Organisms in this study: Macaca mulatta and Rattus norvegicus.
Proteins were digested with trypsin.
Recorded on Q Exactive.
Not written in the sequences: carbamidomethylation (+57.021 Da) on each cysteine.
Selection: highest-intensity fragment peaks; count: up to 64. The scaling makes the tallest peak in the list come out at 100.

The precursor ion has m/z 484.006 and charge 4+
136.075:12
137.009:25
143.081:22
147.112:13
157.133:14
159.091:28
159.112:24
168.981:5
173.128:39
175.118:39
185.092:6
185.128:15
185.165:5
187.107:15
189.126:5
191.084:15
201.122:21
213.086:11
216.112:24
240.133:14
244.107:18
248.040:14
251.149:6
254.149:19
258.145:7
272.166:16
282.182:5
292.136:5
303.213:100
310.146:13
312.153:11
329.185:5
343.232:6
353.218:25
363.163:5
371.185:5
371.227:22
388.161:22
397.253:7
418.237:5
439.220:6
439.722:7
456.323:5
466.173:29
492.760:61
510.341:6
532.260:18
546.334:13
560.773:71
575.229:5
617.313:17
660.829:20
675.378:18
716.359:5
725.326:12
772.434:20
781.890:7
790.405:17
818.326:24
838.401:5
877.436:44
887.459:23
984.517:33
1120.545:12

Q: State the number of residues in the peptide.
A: Residue count: 17.

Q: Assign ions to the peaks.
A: a2 (157.133), immonium W (159.091), int. SV-CO (159.112), int. SL-CO (173.128), y1 (175.118), b2 (185.128), int. SV (187.107), int. SL (201.122), int. GW-CO (216.112), int. EK-H2O (240.133), int. GW (244.107), b3-H2O (254.149), int. EK (258.145), y2 (303.213), y5-H2O++ (329.185), a4 (343.232), b4-H2O (353.218), b4 (371.227), y3 (418.237), y7++ (439.220), y8++ (532.260), y4 (546.334), y9++ (560.773), y10++ (617.313), y11++ (660.829), y5 (675.378), y13++ (781.890), y6 (790.405), y7 (877.436), y9 (1120.545)

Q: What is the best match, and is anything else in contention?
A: IASVIESLGWSDEKDKR
Probability: 99%

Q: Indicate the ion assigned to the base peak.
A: The ion y2 gives the peak at m/z 303.213; it corresponds to the last 2 residues (KR), charge 1+.

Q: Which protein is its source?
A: PNMA-like protein 2 (PNMAL2, I2CXE0, Macaca mulatta), residues 352 to 368 (other genes whose proteins hold it: 1).

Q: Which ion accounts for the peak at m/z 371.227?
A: You are looking at b4 at m/z 371.227, which corresponds to the first 4 residues (IASV), charge 1+.